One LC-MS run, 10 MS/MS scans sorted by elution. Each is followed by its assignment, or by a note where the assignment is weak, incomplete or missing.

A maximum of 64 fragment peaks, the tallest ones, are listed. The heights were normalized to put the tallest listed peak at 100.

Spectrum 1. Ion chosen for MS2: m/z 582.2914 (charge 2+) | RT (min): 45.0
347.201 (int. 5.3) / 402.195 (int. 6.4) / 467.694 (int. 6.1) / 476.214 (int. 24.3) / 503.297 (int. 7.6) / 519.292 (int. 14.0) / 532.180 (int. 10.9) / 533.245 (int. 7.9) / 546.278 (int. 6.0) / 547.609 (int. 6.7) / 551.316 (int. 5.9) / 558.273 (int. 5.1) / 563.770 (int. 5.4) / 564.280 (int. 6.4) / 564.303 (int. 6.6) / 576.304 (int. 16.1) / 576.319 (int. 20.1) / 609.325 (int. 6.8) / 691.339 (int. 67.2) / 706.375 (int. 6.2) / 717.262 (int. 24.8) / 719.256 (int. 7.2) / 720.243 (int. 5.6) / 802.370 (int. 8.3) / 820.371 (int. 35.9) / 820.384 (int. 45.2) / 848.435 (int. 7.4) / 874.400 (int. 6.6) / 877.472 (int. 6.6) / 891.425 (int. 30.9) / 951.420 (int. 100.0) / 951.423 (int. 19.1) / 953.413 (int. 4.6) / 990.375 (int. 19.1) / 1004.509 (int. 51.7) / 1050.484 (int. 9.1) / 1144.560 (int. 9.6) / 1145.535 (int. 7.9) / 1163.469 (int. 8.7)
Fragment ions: y_9+ (951.420); y_7+ (691.339); y_8+ (820.384); y_9++ (476.214); y_6+ (576.304); y_5+ (519.292); y_10+ (1050.484); y_8-H2O+ (802.370); y_9-NH3++ (467.694)
What it could be:
#1 LVMEN(deam)GSGLSR 0.99

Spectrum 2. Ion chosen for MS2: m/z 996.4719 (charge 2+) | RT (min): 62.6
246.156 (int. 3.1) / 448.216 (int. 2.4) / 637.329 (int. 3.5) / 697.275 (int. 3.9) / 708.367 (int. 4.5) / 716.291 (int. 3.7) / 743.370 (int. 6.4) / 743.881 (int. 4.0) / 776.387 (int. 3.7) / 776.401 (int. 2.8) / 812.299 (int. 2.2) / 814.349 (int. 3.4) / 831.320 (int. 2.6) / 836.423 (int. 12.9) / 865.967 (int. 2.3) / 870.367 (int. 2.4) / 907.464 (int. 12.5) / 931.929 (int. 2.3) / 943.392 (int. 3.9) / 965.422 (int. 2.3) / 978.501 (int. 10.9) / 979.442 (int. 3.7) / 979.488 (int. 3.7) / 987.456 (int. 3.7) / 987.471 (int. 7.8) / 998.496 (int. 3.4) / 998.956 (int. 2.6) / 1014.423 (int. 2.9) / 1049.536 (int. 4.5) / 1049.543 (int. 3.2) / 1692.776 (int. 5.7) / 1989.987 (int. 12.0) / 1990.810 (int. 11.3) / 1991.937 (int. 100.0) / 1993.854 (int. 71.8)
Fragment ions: prec+ (1991.937); y_7+ (836.423); y_8+ (907.464); y_9+ (978.501); y_16+ (1692.776); y_10+ (1049.536); y_6+ (708.367); b_7-H2O+ (697.275); b_9+ (943.392); prec-H2O++ (987.456); y_5+ (637.329); y_2+ (246.156); b_10+ (1014.423); b_8-H2O+ (812.299)
What it could be:
#1 EAVDN(deam)NADLAAAQADYLAR 0.50
#2 EAVDNN(deam)ADLAAAQADYLAR 0.45

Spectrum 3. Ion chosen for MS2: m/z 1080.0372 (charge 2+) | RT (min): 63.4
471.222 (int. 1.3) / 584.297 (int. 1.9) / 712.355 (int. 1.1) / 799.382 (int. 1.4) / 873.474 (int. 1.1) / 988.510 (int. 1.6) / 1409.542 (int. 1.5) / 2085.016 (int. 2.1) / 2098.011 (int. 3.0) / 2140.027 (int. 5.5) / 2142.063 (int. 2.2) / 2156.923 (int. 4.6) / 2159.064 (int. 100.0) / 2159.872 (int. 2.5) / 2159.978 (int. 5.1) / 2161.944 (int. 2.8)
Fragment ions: b_6+ (584.297); y_11+ (988.510); b_8+ (799.382); b_5+ (471.222); b_7+ (712.355); y_10+ (873.474)
What it could be:
#1 AGNLDLQSGSLDN(deam)GAGGVLNSAK 0.85
#2 other 0.15

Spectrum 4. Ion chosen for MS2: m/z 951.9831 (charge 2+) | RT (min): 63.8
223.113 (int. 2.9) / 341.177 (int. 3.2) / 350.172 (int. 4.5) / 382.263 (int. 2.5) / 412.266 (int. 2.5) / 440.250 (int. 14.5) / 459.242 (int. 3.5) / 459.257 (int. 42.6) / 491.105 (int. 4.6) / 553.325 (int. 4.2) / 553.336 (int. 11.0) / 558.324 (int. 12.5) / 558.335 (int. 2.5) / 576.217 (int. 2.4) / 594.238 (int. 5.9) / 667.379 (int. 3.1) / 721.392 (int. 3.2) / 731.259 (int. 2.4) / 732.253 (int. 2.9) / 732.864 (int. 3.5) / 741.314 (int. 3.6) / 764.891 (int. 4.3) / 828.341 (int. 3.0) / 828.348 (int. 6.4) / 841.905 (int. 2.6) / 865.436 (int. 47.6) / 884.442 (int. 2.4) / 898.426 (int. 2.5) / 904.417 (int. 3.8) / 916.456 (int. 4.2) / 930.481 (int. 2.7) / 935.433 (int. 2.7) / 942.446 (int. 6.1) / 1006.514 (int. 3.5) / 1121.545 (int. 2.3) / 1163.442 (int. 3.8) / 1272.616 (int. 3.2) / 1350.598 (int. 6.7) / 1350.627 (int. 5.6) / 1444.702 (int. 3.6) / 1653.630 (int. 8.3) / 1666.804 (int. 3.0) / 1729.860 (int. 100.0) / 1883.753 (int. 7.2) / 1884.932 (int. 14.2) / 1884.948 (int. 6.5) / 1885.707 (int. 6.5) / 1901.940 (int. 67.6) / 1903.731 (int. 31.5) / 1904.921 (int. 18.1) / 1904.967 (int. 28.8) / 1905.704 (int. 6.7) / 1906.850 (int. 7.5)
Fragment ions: y_4+ (459.257); b_5+ (440.250); y_5+ (558.324); b_6+ (553.336); y_12+ (1350.627); y_17++ (916.456); b_14+ (1444.702); y_9+ (1006.514); b_4+ (341.177); y_6+ (721.392); b_7+ (667.379); y_10+ (1121.545)
What it could be:
#1 ATPAVLNN(deam)DGLDYVPTNK 0.60
#2 ATPAVLNNDGLDYVPTNK isolated at M+1 0.30

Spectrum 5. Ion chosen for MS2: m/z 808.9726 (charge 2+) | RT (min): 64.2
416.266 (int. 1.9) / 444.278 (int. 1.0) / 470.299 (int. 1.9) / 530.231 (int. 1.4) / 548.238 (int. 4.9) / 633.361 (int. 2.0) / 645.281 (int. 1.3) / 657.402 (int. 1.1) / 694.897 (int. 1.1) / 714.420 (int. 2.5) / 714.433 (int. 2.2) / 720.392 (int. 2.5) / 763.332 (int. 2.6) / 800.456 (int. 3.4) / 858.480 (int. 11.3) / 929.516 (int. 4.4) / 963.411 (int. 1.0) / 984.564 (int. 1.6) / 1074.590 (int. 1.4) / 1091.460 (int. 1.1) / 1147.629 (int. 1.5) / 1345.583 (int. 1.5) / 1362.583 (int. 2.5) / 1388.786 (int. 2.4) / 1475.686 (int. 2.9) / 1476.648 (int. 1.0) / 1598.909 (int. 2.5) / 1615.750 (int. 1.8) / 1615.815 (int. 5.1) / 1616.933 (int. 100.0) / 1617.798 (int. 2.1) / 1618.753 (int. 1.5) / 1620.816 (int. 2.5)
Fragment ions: prec+ (1616.933); prec-NH3++ (800.456); b_6+ (720.392); b_13+ (1388.786); b_5+ (633.361); b_4+ (470.299); y_10+ (984.564); y_11+ (1147.629); b_10+ (1074.590); b_13++ (694.897); y_4+ (444.278)
What it could be:
#1 KVEIYSPASVVSKPL 0.85
#2 other 0.15

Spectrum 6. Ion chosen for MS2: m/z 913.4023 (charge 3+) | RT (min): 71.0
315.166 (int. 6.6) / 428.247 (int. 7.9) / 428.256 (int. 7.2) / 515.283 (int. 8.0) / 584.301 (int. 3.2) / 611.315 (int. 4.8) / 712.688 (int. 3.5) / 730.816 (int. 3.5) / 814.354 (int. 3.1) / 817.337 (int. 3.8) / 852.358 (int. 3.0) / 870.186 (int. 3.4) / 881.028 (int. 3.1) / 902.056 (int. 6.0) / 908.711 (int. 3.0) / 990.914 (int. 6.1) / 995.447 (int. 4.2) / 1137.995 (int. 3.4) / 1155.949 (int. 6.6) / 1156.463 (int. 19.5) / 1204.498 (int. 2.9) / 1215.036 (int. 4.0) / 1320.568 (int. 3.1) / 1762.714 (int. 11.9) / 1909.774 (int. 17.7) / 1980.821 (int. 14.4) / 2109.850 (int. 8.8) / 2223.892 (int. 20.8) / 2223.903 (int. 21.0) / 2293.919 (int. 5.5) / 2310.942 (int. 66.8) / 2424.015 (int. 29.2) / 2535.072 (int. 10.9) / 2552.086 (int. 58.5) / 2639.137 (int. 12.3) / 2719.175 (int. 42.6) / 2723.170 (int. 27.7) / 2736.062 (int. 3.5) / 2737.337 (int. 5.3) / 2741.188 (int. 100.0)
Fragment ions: y_19+ (2310.942); y_21+ (2552.086); y_20+ (2424.015); y_18+ (2223.903); y_15+ (1909.774); y_16+ (1980.821); y_22+ (2639.137); y_14+ (1762.714); y_21-NH3+ (2535.072); y_17+ (2109.850); b_5+ (515.283); b_4+ (428.247); b_3+ (315.166); y_16++ (990.914); y_19-NH3+ (2293.919); b_6-H2O+ (611.315); b_17++ (995.447); y_13++ (817.337)
What it could be:
#1 VSQISNEAFENDNHQFEFHPSFD 0.99

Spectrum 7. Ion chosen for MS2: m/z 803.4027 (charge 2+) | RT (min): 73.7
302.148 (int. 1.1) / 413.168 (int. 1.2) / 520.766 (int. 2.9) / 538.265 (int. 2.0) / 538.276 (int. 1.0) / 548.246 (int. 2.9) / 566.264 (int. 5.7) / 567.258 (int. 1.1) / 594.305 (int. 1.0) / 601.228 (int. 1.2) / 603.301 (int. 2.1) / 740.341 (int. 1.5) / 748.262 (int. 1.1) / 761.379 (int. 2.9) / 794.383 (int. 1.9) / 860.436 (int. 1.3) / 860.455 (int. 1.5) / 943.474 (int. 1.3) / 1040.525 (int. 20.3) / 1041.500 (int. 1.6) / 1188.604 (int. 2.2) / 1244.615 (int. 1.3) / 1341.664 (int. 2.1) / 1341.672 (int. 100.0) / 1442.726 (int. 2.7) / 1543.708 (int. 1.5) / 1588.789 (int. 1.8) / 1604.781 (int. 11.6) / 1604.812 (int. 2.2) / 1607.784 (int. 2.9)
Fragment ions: y_13+ (1341.672); y_10+ (1040.525); b_5+ (566.264); b_5-H2O+ (548.246); y_10++ (520.766); y_14+ (1442.726); a_5+ (538.265); prec-H2O++ (794.383); y_9+ (943.474); y_12+ (1244.615); y_11++ (594.305)
What it could be:
#1 YTPGFPGDLIEDGPK 0.90

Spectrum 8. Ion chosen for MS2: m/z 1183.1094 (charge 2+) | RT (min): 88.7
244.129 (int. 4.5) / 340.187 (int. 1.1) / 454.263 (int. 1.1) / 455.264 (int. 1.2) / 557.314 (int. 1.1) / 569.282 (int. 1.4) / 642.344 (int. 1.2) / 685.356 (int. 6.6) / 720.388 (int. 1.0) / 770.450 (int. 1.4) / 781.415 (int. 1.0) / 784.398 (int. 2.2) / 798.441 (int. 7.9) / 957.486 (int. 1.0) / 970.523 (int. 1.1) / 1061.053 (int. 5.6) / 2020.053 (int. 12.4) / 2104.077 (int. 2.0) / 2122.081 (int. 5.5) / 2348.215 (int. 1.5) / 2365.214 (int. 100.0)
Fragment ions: prec+ (2365.214); y_19+ (2020.053); b_7+ (798.441); b_6+ (685.356); y_20++ (1061.053); b_20+ (2122.081); y_2+ (244.129); y_15++ (784.398); b_20-H2O+ (2104.077); a_7+ (770.450); y_5+ (569.282); y_4+ (454.263); y_3-NH3+ (340.187)
What it could be:
#1 MITPELIPSPFAAQGDKDPIPQ 0.90

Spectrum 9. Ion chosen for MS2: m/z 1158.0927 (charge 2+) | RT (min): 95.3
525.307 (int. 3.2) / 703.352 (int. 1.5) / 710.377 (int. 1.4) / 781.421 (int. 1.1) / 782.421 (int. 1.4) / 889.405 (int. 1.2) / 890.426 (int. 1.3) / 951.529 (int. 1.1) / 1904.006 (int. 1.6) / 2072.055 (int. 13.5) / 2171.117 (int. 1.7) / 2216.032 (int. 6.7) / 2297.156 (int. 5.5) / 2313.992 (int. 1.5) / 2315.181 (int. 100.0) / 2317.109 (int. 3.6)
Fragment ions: prec+ (2315.181); y_19+ (2072.055); b_6+ (525.307); y_20+ (2171.117); y_5+ (703.352); b_8+ (710.377); y_7+ (889.405); b_9+ (781.421); b_11+ (951.529)
What it could be:
#1 SGVPALGQALGFNTIGEDLNWR 0.90

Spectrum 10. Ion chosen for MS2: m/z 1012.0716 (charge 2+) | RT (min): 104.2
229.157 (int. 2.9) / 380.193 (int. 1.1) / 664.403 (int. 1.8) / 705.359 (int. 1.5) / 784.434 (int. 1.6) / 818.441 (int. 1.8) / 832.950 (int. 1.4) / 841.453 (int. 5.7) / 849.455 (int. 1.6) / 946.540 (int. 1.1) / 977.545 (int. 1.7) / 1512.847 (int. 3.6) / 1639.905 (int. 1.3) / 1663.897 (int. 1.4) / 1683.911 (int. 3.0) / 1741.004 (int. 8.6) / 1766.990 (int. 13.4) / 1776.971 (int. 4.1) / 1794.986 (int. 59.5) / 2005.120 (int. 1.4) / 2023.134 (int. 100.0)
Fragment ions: prec+ (2023.134); b_17+ (1794.986); a_17+ (1766.990); y_16+ (1741.004); b_16++ (841.453); b_17-H2O+ (1776.971); y_2+ (229.157); int(PPDILK) (664.403); b_8+ (818.441); b_14++ (784.434); b_7+ (705.359); b_16-H2O+ (1663.897); b_16-NH3++ (832.950); b_4+ (380.193); b_9+ (946.540)
What it could be:
#1 GPQPPDILKPTYIFGGIPL 0.90

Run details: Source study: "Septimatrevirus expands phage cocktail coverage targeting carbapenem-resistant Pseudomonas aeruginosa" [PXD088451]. enzyme=trypsin. MS instrument: timsTOF HT.